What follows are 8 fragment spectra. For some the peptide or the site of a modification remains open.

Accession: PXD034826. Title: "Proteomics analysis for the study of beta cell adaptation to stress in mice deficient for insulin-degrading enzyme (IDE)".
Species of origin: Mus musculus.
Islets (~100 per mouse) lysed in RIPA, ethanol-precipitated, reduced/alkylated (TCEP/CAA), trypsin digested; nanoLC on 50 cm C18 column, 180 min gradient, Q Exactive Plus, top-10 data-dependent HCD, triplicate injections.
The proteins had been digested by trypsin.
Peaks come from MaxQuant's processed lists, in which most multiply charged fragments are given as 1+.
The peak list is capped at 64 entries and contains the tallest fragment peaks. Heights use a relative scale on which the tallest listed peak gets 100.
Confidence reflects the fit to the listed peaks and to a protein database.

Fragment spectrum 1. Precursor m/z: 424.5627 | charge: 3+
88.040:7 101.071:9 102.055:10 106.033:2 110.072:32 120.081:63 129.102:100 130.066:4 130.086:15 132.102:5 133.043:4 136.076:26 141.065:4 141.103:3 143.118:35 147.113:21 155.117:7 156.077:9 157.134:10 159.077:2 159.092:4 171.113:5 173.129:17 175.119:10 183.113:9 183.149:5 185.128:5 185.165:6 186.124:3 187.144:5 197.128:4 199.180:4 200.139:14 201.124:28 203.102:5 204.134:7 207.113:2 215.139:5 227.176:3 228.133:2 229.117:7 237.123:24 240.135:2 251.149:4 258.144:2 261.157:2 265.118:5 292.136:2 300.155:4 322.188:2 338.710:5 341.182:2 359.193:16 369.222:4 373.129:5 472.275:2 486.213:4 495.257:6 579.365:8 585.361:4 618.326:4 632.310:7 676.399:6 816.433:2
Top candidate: (+57.02)-VADIALHYANK
Reliability: 0.60
Lower-ranked matches: VAD(+57.02)IALHYANK - 0.10
These differ only in where the modification sits.
Peak assignments, taking the likeliest candidate: 129.102: a1; 110.072: H immonium; 136.076: Y immonium; 147.113: y1; 130.086: y1-NH3; 200.139: a2; 632.310: y5; 88.040: D immonium; 495.257: y4; 300.155: int ADI; 322.188: int ALH; 816.433: y7; 261.157: y2; 228.133: b2

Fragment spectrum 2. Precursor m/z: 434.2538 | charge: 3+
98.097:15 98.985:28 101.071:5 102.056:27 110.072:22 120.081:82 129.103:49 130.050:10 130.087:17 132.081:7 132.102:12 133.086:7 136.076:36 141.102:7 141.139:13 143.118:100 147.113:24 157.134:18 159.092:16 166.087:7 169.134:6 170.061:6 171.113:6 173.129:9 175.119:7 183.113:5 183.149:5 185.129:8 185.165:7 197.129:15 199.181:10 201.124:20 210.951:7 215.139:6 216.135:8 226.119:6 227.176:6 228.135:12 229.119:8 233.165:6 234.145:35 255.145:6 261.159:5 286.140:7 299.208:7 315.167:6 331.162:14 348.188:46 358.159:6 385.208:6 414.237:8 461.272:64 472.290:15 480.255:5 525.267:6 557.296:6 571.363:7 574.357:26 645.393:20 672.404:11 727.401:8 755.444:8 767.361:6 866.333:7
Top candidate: (+57.02)-LKDLEALLNSK
Reliability: 0.80
Lower-ranked matches: LK(+57.02)DLEALLNSK - 0.05
These differ only in where the modification sits.
Peak assignments, taking the likeliest candidate: 143.118: a1; 461.272: y4; 129.103: y1-H2O; 348.188: y3; 234.145: y2; 102.056: E immonium; 574.357: y5; 147.113: y1; 645.393: y6; 130.087: y1-NH3; 331.162: y3-NH3; 216.135: y2-H2O; 727.401: b6; 414.237: b3; 141.102: b2-H2O(2+); 166.087: y3-NH3(2+); 299.208: b2; 315.167: int LNS; 358.159: int DLE; 171.113: b1

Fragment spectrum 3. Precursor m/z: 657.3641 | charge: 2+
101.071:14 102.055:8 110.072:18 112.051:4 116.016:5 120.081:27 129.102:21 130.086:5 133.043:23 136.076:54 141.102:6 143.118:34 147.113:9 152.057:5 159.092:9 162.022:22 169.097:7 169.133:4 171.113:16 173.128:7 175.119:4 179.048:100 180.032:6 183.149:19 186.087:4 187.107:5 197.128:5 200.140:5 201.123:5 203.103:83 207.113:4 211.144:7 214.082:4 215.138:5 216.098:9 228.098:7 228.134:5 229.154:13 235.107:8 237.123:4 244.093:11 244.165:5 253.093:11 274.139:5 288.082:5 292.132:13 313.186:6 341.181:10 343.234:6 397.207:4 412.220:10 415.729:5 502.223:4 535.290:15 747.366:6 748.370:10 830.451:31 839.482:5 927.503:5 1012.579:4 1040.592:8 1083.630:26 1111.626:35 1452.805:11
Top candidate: SVYRPLNPLAPS
Reliability: 0.65
Peak assignments: 203.103: y2; 136.076: Y immonium; 1111.626: b10; 830.451: b7; 1083.630: a10; 1040.592: b9; 169.097: b2-H2O; 415.729: b7(2+); 927.503: b8; 187.107: b2; 274.139: y3

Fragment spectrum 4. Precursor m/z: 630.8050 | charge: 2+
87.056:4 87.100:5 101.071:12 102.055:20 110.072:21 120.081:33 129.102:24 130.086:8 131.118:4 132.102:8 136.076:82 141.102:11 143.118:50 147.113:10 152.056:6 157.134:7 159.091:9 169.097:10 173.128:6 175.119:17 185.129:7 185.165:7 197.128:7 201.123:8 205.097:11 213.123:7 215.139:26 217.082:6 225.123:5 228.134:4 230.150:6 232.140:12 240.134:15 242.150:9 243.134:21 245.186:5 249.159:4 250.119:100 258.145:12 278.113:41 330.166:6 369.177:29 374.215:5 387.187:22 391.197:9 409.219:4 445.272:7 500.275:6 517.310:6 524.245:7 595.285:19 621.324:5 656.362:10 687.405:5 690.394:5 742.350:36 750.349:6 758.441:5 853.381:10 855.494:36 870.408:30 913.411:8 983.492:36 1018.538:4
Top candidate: (+57.02)-GYLQFAYEGR
Reliability: 0.60
Peak assignments: 250.119: a2; 136.076: Y immonium; 278.113: b2; 983.492: y8; 742.350: y6; 120.081: F immonium; 870.408: y7; 102.055: E immonium; 595.285: y5; 175.119: y1; 232.140: y2; 101.071: Q immonium; 853.381: y7-NH3; 391.197: b3; 242.150: int LQ; 524.245: y4; 87.056: a1

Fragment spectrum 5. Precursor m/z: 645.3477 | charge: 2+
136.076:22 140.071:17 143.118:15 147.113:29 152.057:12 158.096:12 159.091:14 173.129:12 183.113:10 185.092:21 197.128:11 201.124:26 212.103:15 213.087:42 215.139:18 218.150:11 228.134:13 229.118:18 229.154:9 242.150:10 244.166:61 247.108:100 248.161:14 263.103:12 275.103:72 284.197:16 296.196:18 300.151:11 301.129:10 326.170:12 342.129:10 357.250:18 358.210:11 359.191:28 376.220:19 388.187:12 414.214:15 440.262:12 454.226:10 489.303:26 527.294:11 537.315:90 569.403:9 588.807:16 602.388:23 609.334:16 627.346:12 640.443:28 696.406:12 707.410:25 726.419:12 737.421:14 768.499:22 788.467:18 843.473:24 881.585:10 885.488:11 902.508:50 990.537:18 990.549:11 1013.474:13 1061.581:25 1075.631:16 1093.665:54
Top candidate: LDAFFDHLLAK
Reliability: 0.90
Molecular formula: C62H92N14O16
Intensity explained: 14%
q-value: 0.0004
Specificity: one end was not made by the enzyme
Peak assignments: 147.113: y1; 201.124: a2; 1061.581: y9; 843.473: y7; 229.118: b2; 990.537: y8; 588.807: y10(2+); 696.406: y6; 300.151: b3; 218.150: y2

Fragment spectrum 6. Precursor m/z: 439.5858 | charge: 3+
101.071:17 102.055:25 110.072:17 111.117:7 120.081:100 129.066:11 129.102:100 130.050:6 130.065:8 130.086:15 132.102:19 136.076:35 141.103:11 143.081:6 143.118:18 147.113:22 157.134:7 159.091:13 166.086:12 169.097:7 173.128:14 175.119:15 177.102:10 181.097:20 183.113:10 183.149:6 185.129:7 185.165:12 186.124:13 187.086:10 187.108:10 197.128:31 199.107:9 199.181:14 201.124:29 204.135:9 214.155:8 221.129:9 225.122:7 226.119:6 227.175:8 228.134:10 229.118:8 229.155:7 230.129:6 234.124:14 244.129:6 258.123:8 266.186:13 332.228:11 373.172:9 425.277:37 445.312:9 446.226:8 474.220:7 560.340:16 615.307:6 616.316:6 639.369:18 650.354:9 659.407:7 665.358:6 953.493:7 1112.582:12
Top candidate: QIDLSTVDLK(+57.02)K
Reliability: 0.40
Peak assignments: 129.102: y1-H2O; 147.113: y1; 101.071: a1; 560.340: y4; 130.086: y1-NH3; 332.228: y2; 445.312: y3; 214.155: a2; 659.407: y5; 225.122: b2-NH3

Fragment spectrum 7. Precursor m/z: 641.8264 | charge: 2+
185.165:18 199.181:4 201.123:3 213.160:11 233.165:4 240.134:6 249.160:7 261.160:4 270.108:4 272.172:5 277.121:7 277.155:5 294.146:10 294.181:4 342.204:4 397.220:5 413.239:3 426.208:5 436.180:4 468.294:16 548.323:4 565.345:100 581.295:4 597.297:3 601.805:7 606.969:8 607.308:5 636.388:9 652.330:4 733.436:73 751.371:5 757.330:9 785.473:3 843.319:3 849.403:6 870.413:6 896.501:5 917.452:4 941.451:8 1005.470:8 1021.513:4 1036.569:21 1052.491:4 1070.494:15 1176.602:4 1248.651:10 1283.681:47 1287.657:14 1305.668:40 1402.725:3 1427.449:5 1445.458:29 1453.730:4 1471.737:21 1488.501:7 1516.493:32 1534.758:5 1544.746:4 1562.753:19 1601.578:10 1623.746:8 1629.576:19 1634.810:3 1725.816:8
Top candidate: not identified

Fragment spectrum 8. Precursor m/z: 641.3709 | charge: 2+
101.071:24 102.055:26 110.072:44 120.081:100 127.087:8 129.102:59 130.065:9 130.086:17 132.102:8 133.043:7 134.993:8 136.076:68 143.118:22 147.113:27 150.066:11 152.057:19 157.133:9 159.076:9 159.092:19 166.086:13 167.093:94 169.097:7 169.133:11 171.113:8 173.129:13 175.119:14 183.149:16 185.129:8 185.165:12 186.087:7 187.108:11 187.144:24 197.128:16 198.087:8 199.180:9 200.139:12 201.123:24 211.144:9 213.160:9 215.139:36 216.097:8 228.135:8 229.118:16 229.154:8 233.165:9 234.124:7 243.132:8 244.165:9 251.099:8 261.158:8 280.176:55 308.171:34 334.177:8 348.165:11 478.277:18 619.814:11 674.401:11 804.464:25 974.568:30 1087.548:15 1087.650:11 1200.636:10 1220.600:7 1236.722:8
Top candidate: (+57.02)-HLGLPVFNTVK
Reliability: 0.60
Lower-ranked matches: H(+57.02)LGLPVFNTVK - 0.30
These differ only in where the modification sits.
Peak assignments, taking the likeliest candidate: 120.081: F immonium; 167.093: a1; 129.102: y1-H2O; 280.176: a2; 110.072: H immonium; 308.171: b2; 974.568: y9; 147.113: y1; 804.464: y7; 478.277: b4; 130.086: y1-NH3; 1087.650: y10; 674.401: b6; 229.154: y2-NH3